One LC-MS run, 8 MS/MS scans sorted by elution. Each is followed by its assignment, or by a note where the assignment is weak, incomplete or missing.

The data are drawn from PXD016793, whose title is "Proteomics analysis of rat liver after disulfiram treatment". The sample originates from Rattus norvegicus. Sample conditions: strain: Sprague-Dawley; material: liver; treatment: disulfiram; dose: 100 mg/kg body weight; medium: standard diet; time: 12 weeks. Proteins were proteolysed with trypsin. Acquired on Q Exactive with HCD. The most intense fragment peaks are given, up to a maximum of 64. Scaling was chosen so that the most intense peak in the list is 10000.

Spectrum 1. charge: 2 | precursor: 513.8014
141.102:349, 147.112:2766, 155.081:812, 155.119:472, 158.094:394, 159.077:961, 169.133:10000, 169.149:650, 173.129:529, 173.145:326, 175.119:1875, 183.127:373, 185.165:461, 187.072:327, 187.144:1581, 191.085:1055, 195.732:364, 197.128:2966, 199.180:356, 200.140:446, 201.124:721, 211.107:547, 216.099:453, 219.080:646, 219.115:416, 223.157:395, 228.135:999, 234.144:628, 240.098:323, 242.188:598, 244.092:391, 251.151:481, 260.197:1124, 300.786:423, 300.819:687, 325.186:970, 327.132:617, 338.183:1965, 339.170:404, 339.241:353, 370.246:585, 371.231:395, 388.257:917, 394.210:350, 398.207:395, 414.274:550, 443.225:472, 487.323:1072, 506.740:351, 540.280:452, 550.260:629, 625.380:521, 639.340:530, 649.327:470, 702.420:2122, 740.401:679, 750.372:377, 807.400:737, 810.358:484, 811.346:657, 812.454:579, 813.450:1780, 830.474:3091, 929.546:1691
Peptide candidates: {"PVQSQVQLK": "99%"}
Share of listed intensity explained: 58%
Assignments:
141.102:349 unknown, 147.112:2766 y1, 155.081:812 unknown, 155.119:472 unknown, 158.094:394 unknown, 159.077:961 unknown, 169.133:10000 a2, 169.149:650 unknown, 173.129:529 unknown, 173.145:326 unknown, 175.119:1875 unknown, 183.127:373 unknown, 185.165:461 unknown, 187.072:327 unknown, 187.144:1581 unknown, 191.085:1055 unknown, 195.732:364 unknown, 197.128:2966 b2, 199.180:356 unknown, 200.140:446 internal-VQ-CO, 201.124:721 unknown, 211.107:547 unknown, 216.099:453 internal-QS, 219.080:646 unknown, 219.115:416 unknown, 223.157:395 unknown, 228.135:999 internal-VQ, 234.144:628 unknown, 240.098:323 unknown, 242.188:598 y2-H2O, 244.092:391 unknown, 251.151:481 unknown, 260.197:1124 y2, 300.786:423 unknown, 300.819:687 unknown, 325.186:970 b3, 327.132:617 unknown, 338.183:1965 unknown, 339.170:404 unknown, 339.241:353 unknown, 370.246:585 y3-H2O, 371.231:395 y3-NH3, 388.257:917 y3, 394.210:350 b4-H2O, 398.207:395 unknown, 414.274:550 unknown, 443.225:472 internal-VQSQ, 487.323:1072 y4, 506.740:351 unknown, 540.280:452 b5, 550.260:629 unknown, 625.380:521 unknown, 639.340:530 b6, 649.327:470 unknown, 702.420:2122 y6, 740.401:679 unknown, 750.372:377 b7-NH3, 807.400:737 unknown, 810.358:484 unknown, 811.346:657 unknown, 812.454:579 y7-H2O, 813.450:1780 y7-NH3, 830.474:3091 y7, 929.546:1691 y8

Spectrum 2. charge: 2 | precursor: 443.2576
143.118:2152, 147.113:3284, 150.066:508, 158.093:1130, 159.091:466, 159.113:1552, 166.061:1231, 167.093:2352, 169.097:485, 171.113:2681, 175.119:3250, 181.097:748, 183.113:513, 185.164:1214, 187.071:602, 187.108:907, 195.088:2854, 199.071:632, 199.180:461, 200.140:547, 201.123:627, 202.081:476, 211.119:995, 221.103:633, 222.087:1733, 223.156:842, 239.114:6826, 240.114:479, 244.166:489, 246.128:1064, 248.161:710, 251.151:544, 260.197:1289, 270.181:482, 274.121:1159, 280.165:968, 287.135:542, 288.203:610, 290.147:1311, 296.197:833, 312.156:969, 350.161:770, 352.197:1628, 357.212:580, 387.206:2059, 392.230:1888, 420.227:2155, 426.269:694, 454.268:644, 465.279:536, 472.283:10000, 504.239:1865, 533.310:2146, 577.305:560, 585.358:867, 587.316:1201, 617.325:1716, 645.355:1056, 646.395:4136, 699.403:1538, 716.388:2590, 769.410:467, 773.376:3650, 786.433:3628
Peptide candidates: {"THILC(+57.02)IK via the M+1 peak": "99%"}
Share of listed intensity explained: 28%
Assignments:
143.118:2152 unknown, 147.113:3284 y1, 150.066:508 unknown, 158.093:1130 unknown, 159.091:466 unknown, 159.113:1552 unknown, 166.061:1231 unknown, 167.093:2352 unknown, 169.097:485 unknown, 171.113:2681 unknown, 175.119:3250 unknown, 181.097:748 unknown, 183.113:513 unknown, 185.164:1214 unknown, 187.071:602 unknown, 187.108:907 unknown, 195.088:2854 unknown, 199.071:632 unknown, 199.180:461 unknown, 200.140:547 unknown, 201.123:627 unknown, 202.081:476 unknown, 211.119:995 a2, 221.103:633 b2-H2O, 222.087:1733 unknown, 223.156:842 unknown, 239.114:6826 b2, 240.114:479 unknown, 244.166:489 unknown, 246.128:1064 unknown, 248.161:710 unknown, 251.151:544 unknown, 260.197:1289 y2, 270.181:482 unknown, 274.121:1159 unknown, 280.165:968 unknown, 287.135:542 unknown, 288.203:610 unknown, 290.147:1311 unknown, 296.197:833 unknown, 312.156:969 unknown, 350.161:770 unknown, 352.197:1628 b3, 357.212:580 unknown, 387.206:2059 internal-ILC(+57.02), 392.230:1888 y6++, 420.227:2155 y3, 426.269:694 unknown, 454.268:644 unknown, 465.279:536 b4, 472.283:10000 unknown, 504.239:1865 unknown, 533.310:2146 y4, 577.305:560 unknown, 585.358:867 unknown, 587.316:1201 unknown, 617.325:1716 unknown, 645.355:1056 unknown, 646.395:4136 y5, 699.403:1538 unknown, 716.388:2590 unknown, 769.410:467 unknown, 773.376:3650 unknown, 786.433:3628 unknown

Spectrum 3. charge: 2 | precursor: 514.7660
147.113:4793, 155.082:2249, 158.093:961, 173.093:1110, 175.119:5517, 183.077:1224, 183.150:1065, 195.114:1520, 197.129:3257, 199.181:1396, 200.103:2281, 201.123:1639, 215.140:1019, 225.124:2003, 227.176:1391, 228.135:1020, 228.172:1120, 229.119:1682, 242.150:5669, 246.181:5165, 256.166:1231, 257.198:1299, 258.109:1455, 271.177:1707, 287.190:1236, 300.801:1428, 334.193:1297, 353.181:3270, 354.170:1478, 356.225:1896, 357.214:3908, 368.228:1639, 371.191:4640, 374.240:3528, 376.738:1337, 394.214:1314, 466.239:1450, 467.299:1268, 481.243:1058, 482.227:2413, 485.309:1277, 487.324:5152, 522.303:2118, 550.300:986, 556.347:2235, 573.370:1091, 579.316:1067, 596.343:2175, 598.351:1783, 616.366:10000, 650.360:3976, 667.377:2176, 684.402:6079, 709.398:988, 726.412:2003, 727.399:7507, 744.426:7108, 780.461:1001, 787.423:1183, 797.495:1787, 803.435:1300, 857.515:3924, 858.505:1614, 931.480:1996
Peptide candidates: {"PGSHQTVFR": "90%"}
Share of listed intensity explained: 13%
Assignments:
147.113:4793 unknown, 155.082:2249 b2, 158.093:961 y1-NH3, 173.093:1110 unknown, 175.119:5517 y1, 183.077:1224 unknown, 183.150:1065 unknown, 195.114:1520 unknown, 197.129:3257 unknown, 199.181:1396 unknown, 200.103:2281 unknown, 201.123:1639 unknown, 215.140:1019 unknown, 225.124:2003 unknown, 227.176:1391 unknown, 228.135:1020 unknown, 228.172:1120 unknown, 229.119:1682 unknown, 242.150:5669 unknown, 246.181:5165 unknown, 256.166:1231 unknown, 257.198:1299 unknown, 258.109:1455 unknown, 271.177:1707 unknown, 287.190:1236 unknown, 300.801:1428 unknown, 334.193:1297 unknown, 353.181:3270 unknown, 354.170:1478 unknown, 356.225:1896 unknown, 357.214:3908 unknown, 368.228:1639 unknown, 371.191:4640 unknown, 374.240:3528 unknown, 376.738:1337 unknown, 394.214:1314 y6++, 466.239:1450 y8++, 467.299:1268 unknown, 481.243:1058 unknown, 482.227:2413 unknown, 485.309:1277 unknown, 487.324:5152 unknown, 522.303:2118 y4, 550.300:986 unknown, 556.347:2235 unknown, 573.370:1091 unknown, 579.316:1067 unknown, 596.343:2175 unknown, 598.351:1783 unknown, 616.366:10000 unknown, 650.360:3976 y5, 667.377:2176 unknown, 684.402:6079 unknown, 709.398:988 unknown, 726.412:2003 unknown, 727.399:7507 unknown, 744.426:7108 unknown, 780.461:1001 unknown, 787.423:1183 y6, 797.495:1787 unknown, 803.435:1300 unknown, 857.515:3924 unknown, 858.505:1614 unknown, 931.480:1996 y8

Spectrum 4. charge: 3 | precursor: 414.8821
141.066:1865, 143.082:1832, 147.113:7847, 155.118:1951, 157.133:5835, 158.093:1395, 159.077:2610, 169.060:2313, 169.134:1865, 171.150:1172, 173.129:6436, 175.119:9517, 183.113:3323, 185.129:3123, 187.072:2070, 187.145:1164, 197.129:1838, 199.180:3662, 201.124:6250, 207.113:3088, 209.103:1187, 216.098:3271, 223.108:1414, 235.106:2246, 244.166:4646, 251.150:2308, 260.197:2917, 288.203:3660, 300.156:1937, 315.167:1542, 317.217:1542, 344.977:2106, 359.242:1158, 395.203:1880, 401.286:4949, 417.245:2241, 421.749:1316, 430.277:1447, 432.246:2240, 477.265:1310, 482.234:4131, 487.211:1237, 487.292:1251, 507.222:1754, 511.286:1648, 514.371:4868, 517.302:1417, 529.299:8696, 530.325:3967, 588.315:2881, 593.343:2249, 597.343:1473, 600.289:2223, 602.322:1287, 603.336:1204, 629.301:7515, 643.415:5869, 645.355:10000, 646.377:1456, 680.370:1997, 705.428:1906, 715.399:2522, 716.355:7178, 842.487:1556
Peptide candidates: no peptide assigned

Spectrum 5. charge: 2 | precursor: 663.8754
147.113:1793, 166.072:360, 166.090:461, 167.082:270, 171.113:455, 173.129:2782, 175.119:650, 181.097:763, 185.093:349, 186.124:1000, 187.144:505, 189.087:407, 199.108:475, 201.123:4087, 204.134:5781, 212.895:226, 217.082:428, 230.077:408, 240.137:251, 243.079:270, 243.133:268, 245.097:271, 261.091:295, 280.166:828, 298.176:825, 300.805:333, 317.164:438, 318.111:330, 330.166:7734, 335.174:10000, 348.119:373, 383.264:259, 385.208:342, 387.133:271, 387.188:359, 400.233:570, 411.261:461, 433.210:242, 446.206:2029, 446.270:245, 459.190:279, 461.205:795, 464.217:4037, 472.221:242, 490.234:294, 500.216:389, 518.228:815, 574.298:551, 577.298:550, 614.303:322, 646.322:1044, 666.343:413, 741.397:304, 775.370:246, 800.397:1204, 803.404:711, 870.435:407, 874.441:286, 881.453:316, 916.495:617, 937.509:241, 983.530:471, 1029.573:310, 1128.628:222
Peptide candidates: {"PTVILHGYEAVK": "90%"}
Share of listed intensity explained: 13%
Assignments:
147.113:1793 y1, 166.072:360 unknown, 166.090:461 unknown, 167.082:270 unknown, 171.113:455 a2, 173.129:2782 unknown, 175.119:650 unknown, 181.097:763 b2-H2O, 185.093:349 unknown, 186.124:1000 unknown, 187.144:505 unknown, 189.087:407 unknown, 199.108:475 b2, 201.123:4087 unknown, 204.134:5781 unknown, 212.895:226 unknown, 217.082:428 unknown, 230.077:408 unknown, 240.137:251 unknown, 243.079:270 unknown, 243.133:268 unknown, 245.097:271 unknown, 261.091:295 unknown, 280.166:828 b3-H2O, 298.176:825 b3, 300.805:333 unknown, 317.164:438 unknown, 318.111:330 unknown, 330.166:7734 unknown, 335.174:10000 unknown, 348.119:373 unknown, 383.264:259 a4, 385.208:342 unknown, 387.133:271 unknown, 387.188:359 unknown, 400.233:570 unknown, 411.261:461 b4, 433.210:242 unknown, 446.206:2029 unknown, 446.270:245 unknown, 459.190:279 unknown, 461.205:795 unknown, 464.217:4037 unknown, 472.221:242 unknown, 490.234:294 unknown, 500.216:389 unknown, 518.228:815 unknown, 574.298:551 unknown, 577.298:550 unknown, 614.303:322 unknown, 646.322:1044 unknown, 666.343:413 y6, 741.397:304 unknown, 775.370:246 unknown, 800.397:1204 unknown, 803.404:711 y7, 870.435:407 unknown, 874.441:286 unknown, 881.453:316 unknown, 916.495:617 y8, 937.509:241 unknown, 983.530:471 unknown, 1029.573:310 y9, 1128.628:222 unknown

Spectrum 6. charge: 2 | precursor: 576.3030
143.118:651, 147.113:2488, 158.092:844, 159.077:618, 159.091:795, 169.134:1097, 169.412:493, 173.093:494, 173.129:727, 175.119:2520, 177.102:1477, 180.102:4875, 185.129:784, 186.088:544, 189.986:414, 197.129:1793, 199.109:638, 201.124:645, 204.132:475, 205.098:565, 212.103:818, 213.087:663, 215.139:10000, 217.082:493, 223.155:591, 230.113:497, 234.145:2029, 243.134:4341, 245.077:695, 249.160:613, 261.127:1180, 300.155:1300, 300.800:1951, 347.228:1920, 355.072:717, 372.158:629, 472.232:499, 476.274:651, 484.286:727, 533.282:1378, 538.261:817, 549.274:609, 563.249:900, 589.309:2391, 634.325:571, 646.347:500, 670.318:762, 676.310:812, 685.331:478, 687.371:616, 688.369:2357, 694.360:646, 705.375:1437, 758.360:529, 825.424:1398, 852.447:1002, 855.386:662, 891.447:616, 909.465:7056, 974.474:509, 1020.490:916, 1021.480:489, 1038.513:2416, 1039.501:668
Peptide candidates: {"LEGFQTQ(+0.98)ISK": "75%", "LEGFQ(+0.98)TQISK": "25%"}
Assignments, assuming the first:
143.118:651 unknown, 147.113:2488 y1, 158.092:844 unknown, 159.077:618 unknown, 159.091:795 unknown, 169.134:1097 unknown, 169.412:493 unknown, 173.093:494 unknown, 173.129:727 internal-IS-CO, 175.119:2520 unknown, 177.102:1477 internal-GF-CO, 180.102:4875 unknown, 185.129:784 unknown, 186.088:544 unknown, 189.986:414 unknown, 197.129:1793 unknown, 199.109:638 unknown, 201.124:645 internal-IS, 204.132:475 unknown, 205.098:565 internal-GF, 212.103:818 internal-QT-H2O, 213.087:663 unknown, 215.139:10000 a2, 217.082:493 unknown, 223.155:591 unknown, 230.113:497 internal-QT, 234.145:2029 y2, 243.134:4341 b2, 245.077:695 unknown, 249.160:613 unknown, 261.127:1180 unknown, 300.155:1300 b3, 300.800:1951 unknown, 347.228:1920 y3, 355.072:717 unknown, 372.158:629 unknown, 472.232:499 unknown, 476.274:651 y4, 484.286:727 unknown, 533.282:1378 unknown, 538.261:817 unknown, 549.274:609 unknown, 563.249:900 unknown, 589.309:2391 unknown, 634.325:571 unknown, 646.347:500 unknown, 670.318:762 unknown, 676.310:812 unknown, 685.331:478 unknown, 687.371:616 y6-H2O, 688.369:2357 unknown, 694.360:646 unknown, 705.375:1437 y6, 758.360:529 unknown, 825.424:1398 unknown, 852.447:1002 y7, 855.386:662 unknown, 891.447:616 y8-H2O, 909.465:7056 y8, 974.474:509 unknown, 1020.490:916 y9-H2O, 1021.480:489 y9-NH3, 1038.513:2416 y9, 1039.501:668 unknown

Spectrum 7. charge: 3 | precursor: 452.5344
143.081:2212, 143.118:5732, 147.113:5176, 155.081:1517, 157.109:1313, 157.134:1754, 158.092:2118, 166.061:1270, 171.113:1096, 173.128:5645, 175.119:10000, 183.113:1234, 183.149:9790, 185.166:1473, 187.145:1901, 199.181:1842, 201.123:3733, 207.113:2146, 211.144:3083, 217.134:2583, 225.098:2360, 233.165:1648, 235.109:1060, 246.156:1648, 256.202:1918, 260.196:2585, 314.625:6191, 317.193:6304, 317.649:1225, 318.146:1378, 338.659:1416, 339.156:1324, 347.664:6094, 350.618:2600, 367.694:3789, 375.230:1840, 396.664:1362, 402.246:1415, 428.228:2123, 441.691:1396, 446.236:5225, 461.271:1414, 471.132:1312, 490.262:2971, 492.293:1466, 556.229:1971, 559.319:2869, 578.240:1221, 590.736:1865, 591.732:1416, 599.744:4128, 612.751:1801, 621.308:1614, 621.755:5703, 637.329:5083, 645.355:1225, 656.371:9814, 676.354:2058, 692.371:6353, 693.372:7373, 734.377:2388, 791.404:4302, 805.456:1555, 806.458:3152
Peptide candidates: {"LSMTNDPLEAAR plus a calcium ion in place of two protons (+37.947 Da), site not determined": "90%"}
Assignments:
143.081:2212 unknown, 143.118:5732 unknown, 147.113:5176 unknown, 155.081:1517 unknown, 157.109:1313 y1-H2O, 157.134:1754 unknown, 158.092:2118 y1-NH3, 166.061:1270 unknown, 171.113:1096 unknown, 173.128:5645 a2, 175.119:10000 y1, 183.113:1234 b2-H2O, 183.149:9790 unknown, 185.166:1473 unknown, 187.145:1901 unknown, 199.181:1842 unknown, 201.123:3733 b2, 207.113:2146 unknown, 211.144:3083 unknown, 217.134:2583 unknown, 225.098:2360 unknown, 233.165:1648 unknown, 235.109:1060 unknown, 246.156:1648 y2, 256.202:1918 unknown, 260.196:2585 unknown, 314.625:6191 unknown, 317.193:6304 y3, 317.649:1225 unknown, 318.146:1378 unknown, 338.659:1416 unknown, 339.156:1324 unknown, 347.664:6094 unknown, 350.618:2600 unknown, 367.694:3789 unknown, 375.230:1840 unknown, 396.664:1362 y7-NH3++, 402.246:1415 unknown, 428.228:2123 y4-H2O, 441.691:1396 unknown, 446.236:5225 y4, 461.271:1414 unknown, 471.132:1312 unknown, 490.262:2971 unknown, 492.293:1466 unknown, 556.229:1971 unknown, 559.319:2869 y5, 578.240:1221 y10++, 590.736:1865 unknown, 591.732:1416 unknown, 599.744:4128 unknown, 612.751:1801 y11-H2O++, 621.308:1614 unknown, 621.755:5703 y11++, 637.329:5083 unknown, 645.355:1225 unknown, 656.371:9814 y6, 676.354:2058 unknown, 692.371:6353 unknown, 693.372:7373 unknown, 734.377:2388 unknown, 791.404:4302 unknown, 805.456:1555 unknown, 806.458:3152 unknown

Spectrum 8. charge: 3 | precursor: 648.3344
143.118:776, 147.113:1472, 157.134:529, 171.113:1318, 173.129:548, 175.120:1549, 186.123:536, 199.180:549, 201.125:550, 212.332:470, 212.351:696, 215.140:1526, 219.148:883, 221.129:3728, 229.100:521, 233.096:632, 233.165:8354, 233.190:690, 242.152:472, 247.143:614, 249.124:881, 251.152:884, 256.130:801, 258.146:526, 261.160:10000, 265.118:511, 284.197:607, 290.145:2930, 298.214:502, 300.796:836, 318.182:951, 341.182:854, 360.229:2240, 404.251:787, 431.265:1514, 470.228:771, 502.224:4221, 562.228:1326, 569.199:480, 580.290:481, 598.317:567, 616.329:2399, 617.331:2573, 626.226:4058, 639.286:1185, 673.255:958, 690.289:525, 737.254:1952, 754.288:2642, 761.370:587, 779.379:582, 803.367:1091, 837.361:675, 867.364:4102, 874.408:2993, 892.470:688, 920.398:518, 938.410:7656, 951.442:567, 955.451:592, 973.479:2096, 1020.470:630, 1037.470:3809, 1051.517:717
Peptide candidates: {"ELSK(+57.02)TYIIGELHPDDR": "55%", "(+57.02)-ELSKTYIIGELHPDDR": "15%", "other": "30%"}
Assignments, assuming the first:
143.118:776 unknown, 147.113:1472 unknown, 157.134:529 unknown, 171.113:1318 unknown, 173.129:548 unknown, 175.120:1549 y1, 186.123:536 unknown, 199.180:549 unknown, 201.125:550 unknown, 212.332:470 unknown, 212.351:696 unknown, 215.140:1526 a2, 219.148:883 unknown, 221.129:3728 unknown, 229.100:521 unknown, 233.096:632 unknown, 233.165:8354 unknown, 233.190:690 unknown, 242.152:472 unknown, 247.143:614 unknown, 249.124:881 unknown, 251.152:884 unknown, 256.130:801 unknown, 258.146:526 b4++, 261.160:10000 unknown, 265.118:511 unknown, 284.197:607 unknown, 290.145:2930 y2, 298.214:502 unknown, 300.796:836 unknown, 318.182:951 unknown, 341.182:854 unknown, 360.229:2240 unknown, 404.251:787 unknown, 431.265:1514 unknown, 470.228:771 unknown, 502.224:4221 y4, 562.228:1326 unknown, 569.199:480 unknown, 580.290:481 unknown, 598.317:567 b5-H2O, 616.329:2399 b5, 617.331:2573 unknown, 626.226:4058 unknown, 639.286:1185 y5, 673.255:958 unknown, 690.289:525 unknown, 737.254:1952 unknown, 754.288:2642 unknown, 761.370:587 b6-H2O, 779.379:582 b6, 803.367:1091 unknown, 837.361:675 unknown, 867.364:4102 unknown, 874.408:2993 unknown, 892.470:688 b7, 920.398:518 unknown, 938.410:7656 unknown, 951.442:567 unknown, 955.451:592 unknown, 973.479:2096 unknown, 1020.470:630 unknown, 1037.470:3809 unknown, 1051.517:717 y9